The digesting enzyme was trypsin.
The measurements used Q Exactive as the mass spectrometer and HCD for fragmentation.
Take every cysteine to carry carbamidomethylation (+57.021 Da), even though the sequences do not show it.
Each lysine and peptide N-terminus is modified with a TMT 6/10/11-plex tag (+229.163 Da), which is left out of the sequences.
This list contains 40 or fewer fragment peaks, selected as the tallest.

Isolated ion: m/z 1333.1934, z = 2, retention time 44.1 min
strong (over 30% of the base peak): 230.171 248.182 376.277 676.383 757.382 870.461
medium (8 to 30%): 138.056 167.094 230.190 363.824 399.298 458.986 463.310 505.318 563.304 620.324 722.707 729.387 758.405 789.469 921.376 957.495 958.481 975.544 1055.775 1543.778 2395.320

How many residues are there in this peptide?
Number of residues: 20.

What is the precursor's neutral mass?
2664.372 Da, which is the difference m/z − 1.00728 multiplied by 2.

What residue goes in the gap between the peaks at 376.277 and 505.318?
The distance between the peaks is 129.041, which fits the residue mass of glutamate (E), 129.043.

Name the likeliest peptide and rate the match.
1) EGFGHLSPTGTTEFWLGNEK (confidence 0.99)

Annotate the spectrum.
  230.171 tag ion
  757.382 b(5)
  676.383 y(4)
  870.461 b(6)
  376.277 y(1)
  957.495 b(7)
  505.318 y(2)
  1543.778 b(13)
  620.324 b(4)
  563.304 b(3)
  975.544 y(6)
  789.469 y(5)
  729.387 a(5)

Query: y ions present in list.
y1, y2, y4, y5 and y6.